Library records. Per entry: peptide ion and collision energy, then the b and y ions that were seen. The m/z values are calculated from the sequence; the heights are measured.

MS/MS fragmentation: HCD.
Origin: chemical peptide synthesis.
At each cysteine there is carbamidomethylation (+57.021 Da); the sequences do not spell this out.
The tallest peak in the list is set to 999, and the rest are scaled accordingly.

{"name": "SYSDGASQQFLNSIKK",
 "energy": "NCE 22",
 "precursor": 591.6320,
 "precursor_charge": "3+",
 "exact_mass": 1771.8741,
 "x": [251.103, 338.135, 596.838, 660.867, 718.381, 761.897, 843.428],
 "rel_int": [160, 20, 20, 80, 110, 999, 20],
 "ann": ["b2", "b3", "y10++", "y12++", "y13++", "y14++", "y15++"]}

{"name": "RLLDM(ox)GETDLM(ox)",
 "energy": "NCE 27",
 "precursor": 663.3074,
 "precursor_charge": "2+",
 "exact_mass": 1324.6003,
 "x": [166.053, 270.192, 279.137, 383.277, 394.164, 416.205, 466.729, 495.212, 498.303, 524.242, 580.784, 645.339, 681.276, 702.360, 828.311, 831.403, 932.451, 943.338, 1047.478, 1160.562],
 "rel_int": [999, 30, 390, 110, 60, 50, 30, 80, 130, 130, 20, 120, 20, 50, 20, 290, 210, 10, 969, 889],
 "ann": ["y1", "b2", "y2", "b3", "y3", "b7++", "b8++", "y4", "b4", "b9++", "b10++", "b5", "y6", "b6", "y7", "b7", "b8", "y8", "b9", "b10"]}

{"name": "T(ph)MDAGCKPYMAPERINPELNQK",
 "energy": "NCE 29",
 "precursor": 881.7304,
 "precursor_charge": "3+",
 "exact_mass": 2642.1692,
 "x": [147.113, 275.171, 389.214, 502.298, 669.362, 704.881, 728.394, 770.401, 900.459, 964.507, 1044.522, 1073.033, 1108.551, 1166.065, 1231.585],
 "rel_int": [110, 60, 110, 100, 100, 90, 100, 50, 999, 150, 120, 240, 310, 100, 60],
 "ann": ["y1", "y2", "y3", "y4", "y11++", "y12++", "y6", "y13++", "y15++", "y16++", "y17++", "y18++", "y19++", "y20++", "y21++"]}